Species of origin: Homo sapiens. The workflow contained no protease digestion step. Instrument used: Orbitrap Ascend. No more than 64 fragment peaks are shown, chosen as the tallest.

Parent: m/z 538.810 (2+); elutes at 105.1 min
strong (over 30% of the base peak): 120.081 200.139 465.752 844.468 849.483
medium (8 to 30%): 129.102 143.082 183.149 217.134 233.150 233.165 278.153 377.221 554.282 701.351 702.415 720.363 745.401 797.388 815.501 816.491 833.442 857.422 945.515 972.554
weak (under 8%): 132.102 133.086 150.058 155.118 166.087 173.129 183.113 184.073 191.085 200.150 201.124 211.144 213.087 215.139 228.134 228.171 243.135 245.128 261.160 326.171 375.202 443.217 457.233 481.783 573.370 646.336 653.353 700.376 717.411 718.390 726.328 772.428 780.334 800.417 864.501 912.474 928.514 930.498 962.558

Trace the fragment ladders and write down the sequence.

The precursor ion at m/z 538.810 carries charge 2+, so its neutral mass is 1075.605 Da.

y ions read from the C-terminal end; the starting point is water plus a proton (19.018):
y1 132.102: +113.084 = L/I
y2 233.150: +101.048 = T
y ion 702.415: +469.265 = a stretch of undetermined residues
y ion 849.483: +147.068 = F
y ion 962.558: +113.075 = L/I
Final y -> MH+: 114.05 = N

b series, reading in from the N-terminus, initial value a proton (1.007):
b2 228.134: +227.127 = tentatively A + R, or L/I + N, or Q + V, order unknown
b3 375.202: +147.068 = F
b5 646.336: +271.134 = tentatively D + R, order unknown
b6 745.401: +99.065 = V
b7 844.468: +99.067 = V
b8 945.515: +101.047 = T
Beyond the last b ion, up to the whole peptide (MH+, less water): 113.09 = L/I

So far the sequence reads NLF<271.134>VVTL, with masses in place of the unread parts. L = Leu or Ile.

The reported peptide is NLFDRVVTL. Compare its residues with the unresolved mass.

271.134: DR, 271.128 by calculation
Total: 1075.603 Da calculated, 1075.605 Da from the precursor.

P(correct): 99%
Marked peaks: F immonium (120.08), y1 (132.10), int VT-CO (173.13), int VT-H2O (183.11), a2 (200.14), int VT (201.12), y2-H2O (215.14), b2 (228.13), y2 (233.15), int LF-CO (233.17), int LF (261.16), b3 (375.20), y8++ (481.78), b5 (646.34), y6 (702.42), b6 (745.40), b7 (844.47), y7 (849.48), b8 (945.52), y8 (962.56)
Probably mixed in: FPLDLDVKM, 2+, precursor 539.29. Ions: y1 (150.06), b2 (245.13), y2 (278.15), y3 (377.22), b6 (701.35), y6 (720.36), b7 (800.42), y7 (833.44), b8 (928.51), y8 (930.50)